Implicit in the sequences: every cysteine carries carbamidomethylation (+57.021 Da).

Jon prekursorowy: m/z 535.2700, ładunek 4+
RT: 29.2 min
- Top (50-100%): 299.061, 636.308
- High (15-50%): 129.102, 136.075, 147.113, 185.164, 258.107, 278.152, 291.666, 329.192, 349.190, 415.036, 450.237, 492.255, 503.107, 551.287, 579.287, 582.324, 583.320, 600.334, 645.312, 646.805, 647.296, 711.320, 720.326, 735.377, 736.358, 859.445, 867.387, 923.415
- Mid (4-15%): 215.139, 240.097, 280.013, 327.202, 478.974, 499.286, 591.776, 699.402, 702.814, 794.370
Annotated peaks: y1 +K = 147.113 | y2 +M = 278.152 | y3 +A = 349.190 | y4 +T = 450.237 | y5 +T = 551.287 | y7 +NE = 794.370 | y8 +Q(+0.98) = 923.415 | y10(2+) +MK = 591.776 | y12(2+) +EQ = 720.326 | b4 = 499.286 | b5 +T = 600.334 | b6 +V = 699.402 | y1-H2O = 129.102 | y11-H2O(2+) = 646.805 | y11-NH3(2+) = 647.296 | y12-H2O(2+) = 711.320 | b5-H2O = 582.324 | b5-H2O(2+) = 291.666
Putative IDs:
1. KLEQTVEQMKQ(+0.98)NETTAMK: 0.75
2. KLEQTVEQMKQNETTAMK at M+1: 0.10
3. anything else: 0.15
Either deamidation, or the instrument picked a heavier isotope.
Source protein: Calcium-binding and coiled-coil domain-containing protein 2 (CALCOCO2, Q13137)
Position in protein: 281-298
Taxon: Homo sapiens
Precursor neutral mass: 2137.051 Da

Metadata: This sample is of Homo sapiens origin. Proteolytic enzyme: trypsin. Frag. method: HCD.